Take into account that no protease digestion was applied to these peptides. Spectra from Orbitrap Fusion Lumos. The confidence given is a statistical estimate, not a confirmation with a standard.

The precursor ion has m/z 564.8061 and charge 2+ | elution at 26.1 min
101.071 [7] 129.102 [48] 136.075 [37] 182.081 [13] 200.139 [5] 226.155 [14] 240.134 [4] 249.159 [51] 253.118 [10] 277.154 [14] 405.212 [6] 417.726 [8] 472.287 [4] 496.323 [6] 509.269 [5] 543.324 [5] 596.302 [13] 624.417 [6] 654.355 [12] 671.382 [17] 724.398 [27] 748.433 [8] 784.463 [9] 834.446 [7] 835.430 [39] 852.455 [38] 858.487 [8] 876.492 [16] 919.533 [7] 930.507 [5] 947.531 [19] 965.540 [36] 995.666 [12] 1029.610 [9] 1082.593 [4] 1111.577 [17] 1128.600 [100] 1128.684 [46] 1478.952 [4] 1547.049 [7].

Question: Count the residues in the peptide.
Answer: Its length is 9 residues.

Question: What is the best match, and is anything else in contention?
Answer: {"YLQKSKQAY": "99%"}

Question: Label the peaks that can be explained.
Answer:
ion	m/z
parent	1128.60
a2	249.16
y7-NH3	835.43
y7	852.46
Y immonium	136.08
y8	965.54
y6	724.40
b8	947.53
b7	876.49
b2	277.15
y5	596.30
y1	182.08
y2	253.12
y7-H2O^2	417.73
b7-H2O	858.49
b6	748.43
y7-H2O	834.45
Q immonium	101.07
a8	919.53
b3	405.21
b8-NH3	930.51
y4	509.27
int. QKSK	472.29

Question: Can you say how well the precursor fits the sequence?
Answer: m/z calculated: 564.8060. Resulting error: +0.1 ppm.

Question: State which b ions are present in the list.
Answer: b2, b3, b6, b7 and b8.

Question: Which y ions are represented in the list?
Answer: y1, y2, y4, y5, y6, y7 and y8.